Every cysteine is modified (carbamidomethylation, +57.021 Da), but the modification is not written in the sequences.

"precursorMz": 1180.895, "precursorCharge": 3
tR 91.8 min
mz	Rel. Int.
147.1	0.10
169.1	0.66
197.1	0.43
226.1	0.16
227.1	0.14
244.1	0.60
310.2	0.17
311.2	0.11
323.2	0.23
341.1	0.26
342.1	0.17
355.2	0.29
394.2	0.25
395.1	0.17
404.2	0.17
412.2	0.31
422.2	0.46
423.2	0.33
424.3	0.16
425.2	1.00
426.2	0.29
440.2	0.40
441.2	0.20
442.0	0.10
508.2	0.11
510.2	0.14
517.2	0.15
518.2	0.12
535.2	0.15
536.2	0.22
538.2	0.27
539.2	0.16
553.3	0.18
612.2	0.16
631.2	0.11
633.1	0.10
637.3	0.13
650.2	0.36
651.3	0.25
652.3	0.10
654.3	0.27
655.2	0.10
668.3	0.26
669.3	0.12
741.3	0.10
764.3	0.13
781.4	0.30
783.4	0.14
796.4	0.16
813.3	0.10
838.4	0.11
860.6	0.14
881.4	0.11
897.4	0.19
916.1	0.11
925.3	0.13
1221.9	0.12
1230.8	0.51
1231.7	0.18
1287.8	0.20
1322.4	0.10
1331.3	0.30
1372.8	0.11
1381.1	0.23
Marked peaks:
| m/z | ion |
|---|---|
| 147.1 | y(1) |
| 226.1 | b(2)-18 |
| 244.1 | b(2) |
| 323.2 | b(3)-18 |
| 341.1 | b(3) |
| 404.2 | y(3) |
| 412.2 | a(4) |
| 422.2 | b(4)-18 |
| 440.2 | b(4) |
| 517.2 | y(4) |
| 535.2 | b(5)-18 |
| 536.2 | b(5)-17 |
| 553.3 | b(5) |
| 637.3 | y(5)-17 |
| 650.2 | y(17)^3 |
| 654.3 | y(5) |
| 655.2 | y(5)+i |
| 668.3 | b(6) |
| 669.3 | b(6)+i |
| 764.3 | b(7)-17 |
| 781.4 | b(7) |
| 783.4 | y(6) |
| 796.4 | y(14)^2 |
| 860.6 | y(15)^2 |
| 897.4 | y(7) |
| 925.3 | y(16)^2 |
| 1230.8 | y(22)^2 |
| 1287.8 | y(23)^2 |
| 1331.3 | y(24)^2 |
| 1381.1 | y(25)^2 |
Leading candidate: ENPVLDIVSNPEQSAVEQGDSNSSFNEHLKEK
How sure: confident, 99%
Modified residues: none
Theoretical neutral mass: 3539.6652 Da
Bonds covered: 19 of 31
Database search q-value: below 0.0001
Precursor neutral mass: 3539.663 Da
Order not fixed by the main ion series: E1-N2, P11-A15, G19-F25, K30-E31

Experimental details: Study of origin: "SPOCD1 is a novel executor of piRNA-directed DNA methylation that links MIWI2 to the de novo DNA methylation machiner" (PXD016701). Taxonomy: Mus musculus. Sample conditions: material: foetal testis; time: embryonic day 16.5; genotype: Spocd1 HA-tagged (Spocd1HA/+); treatment: benzonase; extract: anti-HA immunoprecipitation. Proteins were proteolysed with trypsin. MS instrument: Orbitrap Fusion Lumos | fragmentation: HCD. Low-resolution MS/MS; allow 0.5 m/z on fragment masses.